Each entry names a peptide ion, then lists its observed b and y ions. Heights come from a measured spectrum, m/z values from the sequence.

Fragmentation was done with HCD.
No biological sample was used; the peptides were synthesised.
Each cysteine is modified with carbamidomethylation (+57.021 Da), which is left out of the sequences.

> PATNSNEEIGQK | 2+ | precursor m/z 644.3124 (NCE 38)
147.113, 0.530 = y1
169.097, 1.000 = b2
270.145, 0.303 = b3
332.193, 0.839 = y3
445.277, 0.556 = y4
574.320, 0.298 = y5
585.263, 0.290 = b6
904.437, 0.354 = y8
1018.480, 0.251 = y9
1119.528, 0.316 = y10
1190.565, 0.343 = y11

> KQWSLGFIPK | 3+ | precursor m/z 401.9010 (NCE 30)
147.113, 0.208 = y1
244.166, 1.000 = y2
257.161, 0.016 = b2
357.250, 0.158 = y3
443.240, 0.016 = b3
504.318, 0.037 = y4
530.272, 0.268 = b4
561.340, 0.291 = y5
643.356, 0.016 = b5
674.424, 0.035 = y6
700.378, 0.019 = b6
847.446, 0.013 = b7

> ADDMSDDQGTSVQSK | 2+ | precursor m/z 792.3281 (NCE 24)
147.113, 0.097 = y1
187.071, 0.079 = b2
234.145, 0.453 = y2
302.098, 0.938 = b3
362.203, 0.484 = y3
433.139, 0.151 = b4
461.272, 0.156 = y4
520.171, 0.187 = b5
548.304, 0.342 = y5
576.262, 0.057 = y11²⁺
635.198, 0.109 = b6
641.783, 0.163 = y12²⁺
649.352, 0.146 = y6
699.296, 0.093 = y13²⁺
706.373, 0.687 = y7
750.225, 0.120 = b7
756.810, 0.029 = y14²⁺
834.432, 0.232 = y8
878.283, 0.172 = b8
935.305, 0.055 = b9
949.458, 0.325 = y9
1036.352, 0.082 = b10
1064.485, 0.522 = y10
1123.384, 0.026 = b11
1151.517, 1.000 = y11
1222.453, 0.046 = b12
1282.558, 0.094 = y12
1350.511, 0.069 = b13
1397.585, 0.053 = y13
1437.543, 0.024 = b14

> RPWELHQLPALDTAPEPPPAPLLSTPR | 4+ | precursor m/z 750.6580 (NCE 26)
175.119, 0.014 = y1
254.161, 0.014 = b2
272.172, 0.008 = y2
392.240, 0.062 = y7²⁺
460.251, 0.032 = y4
476.285, 0.019 = y9²⁺
524.811, 1.000 = y10²⁺
569.283, 0.012 = b4
573.336, 0.026 = y5
573.338, 0.026 = y11²⁺
579.314, 0.028 = b9²⁺
637.859, 0.106 = y12²⁺
651.339, 0.007 = b17³⁺
682.367, 0.007 = b5
683.690, 0.019 = b18³⁺
716.041, 0.009 = b19³⁺
773.422, 0.009 = y22³⁺
779.412, 0.012 = b13²⁺
783.472, 0.087 = y7
819.426, 0.085 = b6
863.457, 0.316 = b15²⁺
951.562, 0.092 = y9
976.505, 0.287 = b17²⁺
1048.615, 0.141 = y10
1109.076, 0.029 = b20²⁺
1157.603, 0.035 = b21²⁺
1157.621, 0.035 = b9
1274.710, 0.038 = y12

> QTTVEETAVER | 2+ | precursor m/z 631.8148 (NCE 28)
175.119, 0.147 = y1
230.114, 0.227 = b2
304.162, 0.131 = y2
331.161, 0.027 = b3
403.230, 0.103 = y3
430.230, 0.022 = b4
474.267, 0.130 = y4
575.315, 0.351 = y5
704.357, 0.374 = y6
833.400, 1.000 = y7
932.468, 0.227 = y8
1033.516, 0.483 = y9
1134.564, 0.081 = y10

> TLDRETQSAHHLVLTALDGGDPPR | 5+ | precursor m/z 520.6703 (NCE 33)
175.119, 0.185 = y1
185.116, 0.194 = y3²⁺
215.139, 0.047 = b2
242.629, 0.038 = y4²⁺
272.172, 0.152 = y2
357.164, 0.013 = y7²⁺
369.224, 1.000 = y3
463.901, 0.035 = b12³⁺
466.228, 0.018 = b8²⁺
484.251, 0.047 = y4
487.600, 0.063 = y14³⁺
496.923, 0.046 = b13³⁺
534.618, 0.052 = b14³⁺
541.273, 0.048 = y5
556.291, 0.024 = y11²⁺
568.301, 0.071 = b15³⁺
570.276, 0.045 = b10²⁺
585.976, 0.040 = y17³⁺
591.980, 0.057 = b16³⁺
598.294, 0.104 = y6
615.310, 0.018 = b5
638.805, 0.186 = b11²⁺
695.347, 0.315 = b12²⁺
713.321, 0.099 = y7
730.896, 0.048 = y14²⁺
744.881, 0.377 = b13²⁺
801.423, 0.110 = b14²⁺
851.947, 0.076 = b15²⁺
878.460, 0.107 = y17²⁺
887.466, 0.083 = b16²⁺
1002.485, 0.019 = b9
1139.544, 0.023 = b10

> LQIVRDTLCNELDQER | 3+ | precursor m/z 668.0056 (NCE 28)
175.119, 0.140 = y1
242.150, 0.506 = b2
355.234, 0.075 = b3
413.743, 0.086 = b7²⁺
432.220, 0.100 = y3
532.227, 0.081 = y8²⁺
547.247, 0.236 = y4
550.300, 0.086 = b9²⁺
607.322, 0.059 = b10²⁺
660.331, 0.365 = y5
671.843, 0.096 = b11²⁺
789.374, 0.175 = y6
824.391, 0.341 = y13²⁺
826.478, 0.090 = b7
880.933, 1.000 = y14²⁺
903.417, 0.205 = y7
939.562, 0.154 = b8
944.963, 0.147 = y15²⁺

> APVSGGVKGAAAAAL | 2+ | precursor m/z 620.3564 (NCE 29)
132.102, 0.292 = y1
169.097, 0.501 = b2
203.139, 0.628 = y2
268.166, 0.299 = b3
274.176, 0.067 = y3
345.213, 0.032 = y4
355.198, 0.158 = b4
377.216, 0.012 = b9²⁺
412.219, 0.049 = b5
412.735, 0.054 = b10²⁺
448.253, 0.208 = b11²⁺
469.241, 0.039 = b6
483.772, 0.697 = b12²⁺
519.291, 1.000 = b13²⁺
554.809, 0.337 = b14²⁺
568.309, 0.219 = b7
584.838, 0.075 = y14²⁺
672.404, 0.063 = y8
696.404, 0.114 = b8
753.425, 0.063 = b9
824.462, 0.149 = b10
828.494, 0.042 = y10
885.515, 0.141 = y11
895.500, 0.235 = b11
966.537, 0.388 = b12
972.547, 0.383 = y12
1037.574, 0.562 = b13
1071.616, 0.171 = y13
1108.611, 0.186 = b14

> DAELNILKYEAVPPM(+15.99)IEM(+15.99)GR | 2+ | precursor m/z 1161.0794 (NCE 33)
175.119, 0.023 = y1
187.071, 0.052 = b2
232.140, 0.026 = y2
316.114, 0.367 = b3
379.176, 0.033 = y3
429.198, 0.195 = b4
508.218, 0.025 = y4
543.241, 0.564 = b5
656.325, 0.696 = b6
769.409, 0.168 = b7
962.443, 1.000 = y8
1060.567, 0.241 = b9
1061.512, 0.160 = y9
1132.549, 0.140 = y10
1189.610, 0.131 = b10
1260.647, 0.112 = b11
1261.592, 0.172 = y11
1359.715, 0.192 = b12
1424.655, 0.244 = y12
1552.750, 0.099 = y13

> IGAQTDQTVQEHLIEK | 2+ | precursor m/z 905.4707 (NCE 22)
276.155, 0.985 = y2
370.208, 0.827 = b4
389.239, 0.917 = y3
586.283, 0.969 = b6
639.382, 0.588 = y5
767.897, 0.618 = b14²⁺
768.425, 0.563 = y6
784.899, 0.490 = y13²⁺
820.418, 0.725 = y14²⁺
832.418, 0.693 = b15²⁺
848.929, 0.793 = y15²⁺
1096.600, 1.000 = y9
1224.658, 0.597 = y10
1339.685, 0.624 = y11
1440.733, 0.704 = y12

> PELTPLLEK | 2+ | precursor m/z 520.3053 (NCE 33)
147.113, 0.210 = y1
227.103, 1.000 = b2
276.155, 0.176 = y2
300.192, 0.019 = y5²⁺
340.187, 0.272 = b3
350.716, 0.004 = y6²⁺
389.239, 0.191 = y3
407.258, 0.018 = y7²⁺
441.234, 0.154 = b4
502.324, 0.034 = y4
538.287, 0.029 = b5
599.376, 0.716 = y5
651.371, 0.107 = b6
700.424, 0.359 = y6
764.455, 0.033 = b7
813.508, 0.671 = y7
893.498, 0.020 = b8
942.551, 0.433 = y8

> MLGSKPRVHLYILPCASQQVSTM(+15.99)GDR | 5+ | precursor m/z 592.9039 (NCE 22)
175.119, 0.036 = y1
245.132, 0.041 = b2
247.605, 0.012 = y4²⁺
290.146, 0.005 = y2
298.129, 0.084 = y5²⁺
341.645, 0.142 = y6²⁺
347.167, 0.126 = y3
391.179, 0.066 = y7²⁺
428.241, 0.068 = b11³⁺
435.255, 0.006 = b8²⁺
455.208, 0.045 = y8²⁺
465.936, 0.236 = b12³⁺
494.203, 0.142 = y4
503.631, 0.247 = b13³⁺
503.784, 0.013 = b9²⁺
517.280, 0.006 = b5
519.238, 0.037 = y9²⁺
535.981, 0.056 = b14³⁺
560.326, 0.055 = b10²⁺
562.754, 0.025 = y10²⁺
589.325, 0.125 = b15³⁺
595.250, 0.273 = y5
598.272, 0.041 = y11²⁺
613.004, 0.077 = b16³⁺
641.858, 0.234 = b11²⁺
642.015, 0.089 = b17³⁺
678.288, 0.030 = y12²⁺
682.282, 0.963 = y6
684.701, 0.093 = b18³⁺
698.400, 1.000 = b12²⁺
726.814, 0.551 = y13²⁺
754.942, 0.972 = b13²⁺
760.410, 0.042 = b20³⁺
781.351, 0.205 = y7
783.356, 0.046 = y14²⁺
789.421, 0.014 = b21³⁺
883.484, 0.056 = b15²⁺
909.409, 0.089 = y8
919.002, 0.071 = b16²⁺
962.518, 0.033 = b17²⁺
1026.548, 0.034 = b18²⁺
1037.468, 0.012 = y9
1124.500, 0.012 = y10
1195.537, 0.007 = y11